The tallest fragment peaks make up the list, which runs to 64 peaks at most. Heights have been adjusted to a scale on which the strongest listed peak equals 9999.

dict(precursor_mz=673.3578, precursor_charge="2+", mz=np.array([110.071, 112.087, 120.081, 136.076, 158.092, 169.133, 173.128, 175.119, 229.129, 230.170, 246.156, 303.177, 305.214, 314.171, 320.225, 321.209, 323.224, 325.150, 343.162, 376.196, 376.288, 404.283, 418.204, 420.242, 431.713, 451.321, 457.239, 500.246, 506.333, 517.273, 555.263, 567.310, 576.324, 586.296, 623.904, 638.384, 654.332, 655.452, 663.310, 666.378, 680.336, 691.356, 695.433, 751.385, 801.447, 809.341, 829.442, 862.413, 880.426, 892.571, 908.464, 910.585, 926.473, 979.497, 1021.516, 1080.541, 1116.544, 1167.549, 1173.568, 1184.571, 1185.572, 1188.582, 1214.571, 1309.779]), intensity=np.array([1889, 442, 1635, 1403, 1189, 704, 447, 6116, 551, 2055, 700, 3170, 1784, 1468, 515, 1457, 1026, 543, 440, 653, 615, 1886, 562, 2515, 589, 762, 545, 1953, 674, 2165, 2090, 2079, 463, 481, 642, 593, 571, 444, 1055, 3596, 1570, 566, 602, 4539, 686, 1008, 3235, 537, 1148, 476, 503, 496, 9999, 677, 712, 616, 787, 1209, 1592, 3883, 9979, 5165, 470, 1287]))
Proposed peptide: (+304.21)-DFVYPSSAR
Reliability: 0.99
Formula: C55[13C]7H93N13[15N]2O18
Matched intensity: 42%
Bond coverage: 6 of 8
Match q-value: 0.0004
Protein: Vinexin (Sorbs3, Q9R1Z8)
Protein positions: 419-427
Neutral mass: 1344.701 Da
Residues the ladder does not order: P5-S7
Marked peaks: imm. R-NH3 112.09; imm. F 120.08; imm. Y 136.08; y_1-NH3 158.09; y_1 175.12; y_2-NH3 229.13; y_2 246.16; tag ion 305.21; int PSSA 343.16; b_1 420.24; y_5-NH3 500.25; y_5 517.27; b_2 567.31; a_3 638.38; y_6-NH3 663.31; b_3 666.38; y_6 680.34; a_4 801.45; b_4 829.44; y_8-H2O 908.46; y_8 926.47

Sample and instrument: Taxonomy: Mus musculus. Enzymatic digestion was performed using trypsin. Data were collected on Orbitrap Fusion Lumos.